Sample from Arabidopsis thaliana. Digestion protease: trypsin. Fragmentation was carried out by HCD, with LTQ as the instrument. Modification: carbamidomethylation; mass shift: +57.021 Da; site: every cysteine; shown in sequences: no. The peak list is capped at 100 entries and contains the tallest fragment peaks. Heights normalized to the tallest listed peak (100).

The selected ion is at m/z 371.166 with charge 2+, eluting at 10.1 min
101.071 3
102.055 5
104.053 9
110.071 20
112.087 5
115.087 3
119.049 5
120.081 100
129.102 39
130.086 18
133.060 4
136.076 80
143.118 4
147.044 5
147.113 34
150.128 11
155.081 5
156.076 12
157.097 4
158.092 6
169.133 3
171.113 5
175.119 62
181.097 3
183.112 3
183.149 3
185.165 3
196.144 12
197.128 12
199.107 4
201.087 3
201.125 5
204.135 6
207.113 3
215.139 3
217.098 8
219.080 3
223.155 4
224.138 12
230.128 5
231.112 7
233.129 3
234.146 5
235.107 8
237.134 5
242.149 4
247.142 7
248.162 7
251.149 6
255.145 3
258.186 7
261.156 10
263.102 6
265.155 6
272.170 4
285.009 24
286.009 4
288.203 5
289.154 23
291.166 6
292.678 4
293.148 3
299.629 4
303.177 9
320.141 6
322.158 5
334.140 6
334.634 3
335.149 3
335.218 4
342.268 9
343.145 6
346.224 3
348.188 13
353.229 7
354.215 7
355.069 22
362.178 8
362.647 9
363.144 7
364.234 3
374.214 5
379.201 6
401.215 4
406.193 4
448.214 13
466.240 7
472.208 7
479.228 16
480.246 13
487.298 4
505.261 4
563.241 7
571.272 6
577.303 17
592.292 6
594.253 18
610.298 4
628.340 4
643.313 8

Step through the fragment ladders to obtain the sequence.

The precursor sits at m/z 371.166 with charge 2+, so the neutral mass is 740.317 Da.

y ladder as read from the C-terminus, with water plus a proton (19.018) as the base:
y1 147.113: +128.095 = K
y2 204.135: +57.022 = G
y3 261.156: +57.021 = G
y4 348.188: +87.032 = S
y5 479.228: +131.040 = M
y6 594.253: +115.025 = D
Spacing between the final y ion and MH+: 147.07 = F

Peptide: FDMSGGK | calculated mass: 740.316 Da.

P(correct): 0.99
Assignments:
  104.05 imm. M
  120.08 imm. F
  129.10 y(1)-H2O
  130.09 y(1)-NH3
  147.11 y(1)
  204.14 y(2)
  231.11 y(5)-H2O 2+
  235.11 a(2)
  261.16 y(3)
  263.10 b(2)
  348.19 y(4)
  362.65 precursor-NH3 2+
  479.23 y(5)
  594.25 y(6)